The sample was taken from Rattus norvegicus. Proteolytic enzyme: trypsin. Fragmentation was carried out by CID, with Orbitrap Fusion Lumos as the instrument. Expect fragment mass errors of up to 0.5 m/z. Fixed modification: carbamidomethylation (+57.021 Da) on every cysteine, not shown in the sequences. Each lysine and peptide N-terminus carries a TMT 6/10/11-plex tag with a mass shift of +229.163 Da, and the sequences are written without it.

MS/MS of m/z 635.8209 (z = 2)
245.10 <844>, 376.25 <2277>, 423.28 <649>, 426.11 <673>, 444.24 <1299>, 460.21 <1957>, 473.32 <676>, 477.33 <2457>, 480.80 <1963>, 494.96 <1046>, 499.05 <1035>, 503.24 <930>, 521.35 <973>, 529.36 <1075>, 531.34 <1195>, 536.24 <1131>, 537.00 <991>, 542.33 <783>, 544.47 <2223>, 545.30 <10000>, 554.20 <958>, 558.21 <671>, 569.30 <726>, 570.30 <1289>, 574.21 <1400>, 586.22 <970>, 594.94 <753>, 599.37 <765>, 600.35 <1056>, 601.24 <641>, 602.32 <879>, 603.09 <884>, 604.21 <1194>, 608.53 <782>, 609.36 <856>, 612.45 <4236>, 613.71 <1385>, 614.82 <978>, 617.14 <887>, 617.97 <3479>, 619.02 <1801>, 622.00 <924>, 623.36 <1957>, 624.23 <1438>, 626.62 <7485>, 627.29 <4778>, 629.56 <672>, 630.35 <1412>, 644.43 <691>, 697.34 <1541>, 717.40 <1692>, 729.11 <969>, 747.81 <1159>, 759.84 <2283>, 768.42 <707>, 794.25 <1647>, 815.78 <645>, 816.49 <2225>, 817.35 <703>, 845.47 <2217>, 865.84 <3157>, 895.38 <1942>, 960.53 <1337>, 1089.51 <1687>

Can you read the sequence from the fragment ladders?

Precursor m/z = 635.8209, charge = 2+, neutral mass = 1269.627 Da.

We read the b series from the N-terminus, starting from a proton (1.007):
b2 444.24: +443.23 = tentatively D + V, or L/I + T, after taking off the terminal +229.16, order unknown
b3 531.34: +87.10 = S
b4 630.35: +99.01 = V
b5 717.40: +87.05 = S
b6 845.47: +128.07 = Q
b7 960.53: +115.06 = D
b8 1089.51: +128.98 = E
Difference between MH+ less water and the last b ion: 163.11 = Y

Result: {443.23}SVSQDEY, incomplete where a mass is shown.

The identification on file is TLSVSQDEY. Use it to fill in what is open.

443.23 = (+229.16)-TL (calculated 443.295)
Calculated mass 1269.629 Da; observed 1269.627 Da.

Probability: 0.99
Identified fragments: 426.11 = y3 | 444.24 = b2 | 503.24 = a3 | 531.34 = b3 | 554.20 = y4 | 612.45 = b4-H2O | 626.62 = p-H2O++ | 630.35 = b4 | 717.40 = b5 | 845.47 = b6 | 960.53 = b7 | 1089.51 = b8